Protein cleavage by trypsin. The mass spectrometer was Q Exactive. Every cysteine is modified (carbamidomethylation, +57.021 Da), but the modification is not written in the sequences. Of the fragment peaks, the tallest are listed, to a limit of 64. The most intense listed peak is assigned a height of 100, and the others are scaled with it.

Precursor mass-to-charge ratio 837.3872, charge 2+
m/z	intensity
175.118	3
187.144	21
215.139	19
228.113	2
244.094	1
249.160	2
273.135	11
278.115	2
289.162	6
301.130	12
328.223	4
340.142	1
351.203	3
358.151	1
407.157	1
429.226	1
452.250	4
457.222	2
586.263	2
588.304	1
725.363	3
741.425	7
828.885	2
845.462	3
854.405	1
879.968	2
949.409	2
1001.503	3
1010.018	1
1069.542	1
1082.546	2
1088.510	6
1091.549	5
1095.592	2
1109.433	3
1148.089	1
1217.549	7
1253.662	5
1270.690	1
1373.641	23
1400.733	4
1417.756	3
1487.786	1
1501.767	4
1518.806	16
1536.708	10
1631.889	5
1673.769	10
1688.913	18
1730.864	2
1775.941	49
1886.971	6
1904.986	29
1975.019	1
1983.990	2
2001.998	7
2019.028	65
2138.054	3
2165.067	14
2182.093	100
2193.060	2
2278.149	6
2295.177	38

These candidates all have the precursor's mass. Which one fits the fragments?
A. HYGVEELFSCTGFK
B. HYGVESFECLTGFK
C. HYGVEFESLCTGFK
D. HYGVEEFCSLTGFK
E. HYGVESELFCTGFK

The answer is B. b and y ions matched: 10 for A, 14 for B, 12 for C, 11 for D and 10 for E.

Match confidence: 99%
Assigned peaks:
- a2, 273.135
- b2, 301.130
- b3-H2O, 340.142
- y3, 351.203
- b3, 358.151
- a4, 429.226
- y4, 452.250
- b4, 457.222
- b5, 586.263
- y6, 725.363
- y7, 854.405
- b8, 949.409
- y9, 1088.510
- b9, 1109.433
- y10, 1217.549
- y12, 1373.641
- y13, 1536.708
- precursor, 1673.769
Another precursor seems to contribute: TLIYNESGITFSATNRPILENR [z=3] - y1 175.118, b2 215.139, y2 289.162, b3 328.223, y6 741.425, y11 1270.690, y12 1417.756, y13 1518.806, y14 1631.889, y15 1688.913, y16 1775.941, y17 1904.986, y18 2019.028, y19 2182.093, y20 2295.177